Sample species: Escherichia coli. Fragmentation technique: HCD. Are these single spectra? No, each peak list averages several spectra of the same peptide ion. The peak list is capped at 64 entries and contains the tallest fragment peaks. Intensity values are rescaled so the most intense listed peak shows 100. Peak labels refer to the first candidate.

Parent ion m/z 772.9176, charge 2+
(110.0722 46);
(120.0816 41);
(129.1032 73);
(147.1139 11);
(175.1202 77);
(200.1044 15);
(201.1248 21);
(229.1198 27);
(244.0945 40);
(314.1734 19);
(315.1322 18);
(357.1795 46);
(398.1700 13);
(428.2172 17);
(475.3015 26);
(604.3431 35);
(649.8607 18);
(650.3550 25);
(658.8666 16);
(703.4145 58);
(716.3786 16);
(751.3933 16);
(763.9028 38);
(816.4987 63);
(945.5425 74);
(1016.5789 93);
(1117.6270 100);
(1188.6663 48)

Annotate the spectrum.
175.1202 is y1 +R | 475.3015 is y4 +TAK | 604.3431 is y5 +E | 703.4145 is y6 +V | 816.4987 is y7 +I | 945.5425 is y8 +E | 1016.5789 is y9 +A | 1117.6270 is y10 +T | 1188.6663 is y11 +A | 658.8666 is y12++ +Q | 716.3786 is y13++ +D | 229.1198 is b2 +ID | 357.1795 is b3 +Q | 428.2172 is b4 +A | 649.8607 is y12-H2O++ | 650.3550 is y12-NH3++ | 201.1248 is a2 | 200.1044 is internal QA | 244.0945 is internal DQ | 314.1734 is internal AEI | 315.1322 is internal DQA

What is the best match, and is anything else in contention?
* IDQATAEIVETAKR 99%

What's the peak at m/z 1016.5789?
Assignment for m/z 1016.5789: y9, i.e. the last 9 residues (AEIVETAKR), charge 1+.

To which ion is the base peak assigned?
The annotation at m/z 1117.6270 is y10, which stands for the last 10 residues (TAEIVETAKR), charge 1+.